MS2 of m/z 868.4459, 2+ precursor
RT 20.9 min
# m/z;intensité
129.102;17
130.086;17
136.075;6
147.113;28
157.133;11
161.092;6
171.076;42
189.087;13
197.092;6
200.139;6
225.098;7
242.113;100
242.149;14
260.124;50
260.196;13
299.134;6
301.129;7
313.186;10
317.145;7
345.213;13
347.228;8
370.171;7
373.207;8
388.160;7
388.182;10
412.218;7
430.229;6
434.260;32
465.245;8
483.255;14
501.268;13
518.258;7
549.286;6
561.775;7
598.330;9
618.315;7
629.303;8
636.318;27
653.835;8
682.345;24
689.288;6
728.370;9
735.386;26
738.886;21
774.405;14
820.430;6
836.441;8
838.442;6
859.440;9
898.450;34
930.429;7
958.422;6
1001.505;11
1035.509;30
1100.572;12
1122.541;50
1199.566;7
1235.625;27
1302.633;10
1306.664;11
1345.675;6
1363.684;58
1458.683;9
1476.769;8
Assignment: STAIGALSHYVSDSSIK
Assignment confidence: confident
Other possibilities: none found
Modifications: none; Formula: C75H122N20O27; Calculated mass: 1734.8788 Da; Precursor mass error: -0.9 ppm; Explained intensity: 88%; Backbone bonds with an ion: 15 of 16; Taxon: Acetivibrio thermocellus; Observed mass: 1734.877 Da; Order not fixed by the main ion series: S1-T2
Peak annotations: 147.113 is y1; 260.196 is y2; 347.228 is y3; 434.260 is y4; 549.286 is y5; 636.318 is y6; 735.386 is y7; 898.450 is y8; 1035.509 is y9; 518.258 is y9²⁺; 1122.541 is y10; 561.775 is y10²⁺; 1235.625 is y11; 618.315 is y11²⁺; 1306.664 is y12; 653.835 is y12²⁺; 1363.684 is y13; 682.345 is y13²⁺; 1476.769 is y14; 738.886 is y14²⁺; 774.405 is y15²⁺; 189.087 is b2; 260.124 is b3; 373.207 is b4; 430.229 is b5; 501.268 is b6; 838.442 is b9; 1001.505 is b10; 1100.572 is b11; 1302.633 is b13; 129.102 is y1-H2O; 130.086 is y1-NH3; 1345.675 is y13-H2O; 171.076 is b2-H2O; 242.113 is b3-H2O; 412.218 is b5-H2O; 483.255 is b6-H2O; 820.430 is b9-H2O; 1458.683 is b15-H2O; 161.092 is a2; 345.213 is a4; 859.440 is p-H2O²⁺; 225.098 is int(SH); 242.149 is int(AIG); 301.129 is int(HY); 313.186 is int(AIGA); 388.160 is int(SHY); 136.075 is immonium Y

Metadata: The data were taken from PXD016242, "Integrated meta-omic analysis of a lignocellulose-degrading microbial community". Sample details: organism: SEM1b microbial consortium (Ruminiclostridium thermocellum, Coprothermobacter proteolyticus, Methanothermobacter thermautotrophicus and others); material: cells from culture; medium: spruce cellulose medium; time: 18 h. The proteins had been digested by trypsin. Peptides were fragmented with HCD and the spectra were recorded on Q Exactive.